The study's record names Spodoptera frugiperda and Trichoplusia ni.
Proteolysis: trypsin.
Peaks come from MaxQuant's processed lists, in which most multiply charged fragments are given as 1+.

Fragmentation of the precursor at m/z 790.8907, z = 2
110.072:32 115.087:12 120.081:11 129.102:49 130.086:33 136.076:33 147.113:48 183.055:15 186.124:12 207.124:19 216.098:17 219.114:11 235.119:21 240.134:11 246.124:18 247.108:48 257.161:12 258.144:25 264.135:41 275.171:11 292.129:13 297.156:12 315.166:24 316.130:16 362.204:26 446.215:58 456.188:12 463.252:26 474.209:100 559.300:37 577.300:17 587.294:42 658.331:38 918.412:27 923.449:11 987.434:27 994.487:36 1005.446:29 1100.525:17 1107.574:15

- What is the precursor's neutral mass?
  Subtract 1.00728 from the m/z and multiply the result by 2: 1579.767 Da.

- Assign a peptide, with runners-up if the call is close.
  [-17.0265]-QGAPHIAMESITSQK
Estimated confidence: near certain

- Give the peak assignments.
  110.072	imm H
129.102	y1-H2O
130.086	y1-NH3
147.113	y1
207.124	internal PH-CO
216.098	internal SQ
235.119	internal PH
257.161	y2-H2O
258.144	y2-NH3
275.171	y2
362.204	y3
446.215	a5
463.252	y4
474.209	b5
559.300	a6
587.294	b6
658.331	b7
918.412	b9
923.449	y8
987.434	b10-H2O
994.487	y9
1005.446	b10
1100.525	b11-H2O
1107.574	y10